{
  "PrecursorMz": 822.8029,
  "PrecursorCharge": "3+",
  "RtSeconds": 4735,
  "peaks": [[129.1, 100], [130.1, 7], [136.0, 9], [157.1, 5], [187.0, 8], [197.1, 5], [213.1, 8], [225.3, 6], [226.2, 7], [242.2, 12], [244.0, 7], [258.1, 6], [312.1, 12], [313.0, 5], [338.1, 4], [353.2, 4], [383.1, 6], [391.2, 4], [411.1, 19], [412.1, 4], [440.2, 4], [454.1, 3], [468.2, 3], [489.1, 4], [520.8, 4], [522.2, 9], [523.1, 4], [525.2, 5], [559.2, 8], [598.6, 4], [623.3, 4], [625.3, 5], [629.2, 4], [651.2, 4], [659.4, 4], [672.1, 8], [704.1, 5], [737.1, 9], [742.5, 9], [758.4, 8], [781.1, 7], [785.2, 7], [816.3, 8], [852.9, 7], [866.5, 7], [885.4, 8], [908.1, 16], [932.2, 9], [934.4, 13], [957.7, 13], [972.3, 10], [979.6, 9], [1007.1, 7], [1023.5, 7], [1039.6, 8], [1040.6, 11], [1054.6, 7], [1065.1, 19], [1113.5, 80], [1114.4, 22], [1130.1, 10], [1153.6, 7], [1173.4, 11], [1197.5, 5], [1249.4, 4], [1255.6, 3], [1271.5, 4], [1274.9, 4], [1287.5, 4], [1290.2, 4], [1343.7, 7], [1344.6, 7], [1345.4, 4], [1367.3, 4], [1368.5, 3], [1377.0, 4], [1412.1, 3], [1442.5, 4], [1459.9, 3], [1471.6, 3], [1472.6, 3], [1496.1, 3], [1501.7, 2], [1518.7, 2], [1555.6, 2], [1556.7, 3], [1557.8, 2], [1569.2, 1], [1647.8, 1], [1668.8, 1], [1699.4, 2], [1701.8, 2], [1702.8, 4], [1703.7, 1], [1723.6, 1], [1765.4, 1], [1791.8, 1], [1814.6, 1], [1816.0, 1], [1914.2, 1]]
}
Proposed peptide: LKPDVVITEKGISDLAQHYLVK - 99%
Modified residues: none; Precursor mass error: -1.0 ppm; Share of listed intensity explained: 44%; Bond coverage: 13 of 21; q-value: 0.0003; Neutral mass: 2465.387 Da; Residues the ladder does not order: L1-K2, G11-I12, S13-Q17, L20-K22
Annotated peaks:
129.1 y1-H2O
1113.5 y20^2
1065.1 y19^2
908.1 y16^2
957.7 y17^2
242.2 b2
1173.4 y10
742.5 y20^3
136.0 imm(Y)
522.2 y4
1007.1 y18^2
1054.6 b19^2
1343.7 y12
866.5 b8
1344.6 y12 13C
383.1 b7^2
659.4 y5
454.1 b4
1471.6 y13
1472.6 y13 13C
1701.8 y15

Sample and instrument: Organism: Xenopus laevis. Sample details: material: egg extract; extract: biotinylated H3.3 N-terminal tail peptide pull-down, streptavidin beads. Protease for the digest: trypsin. Fragmentation: HCD; instrument: Orbitrap Fusion. The fragment scans are low resolution (about ±0.5 m/z).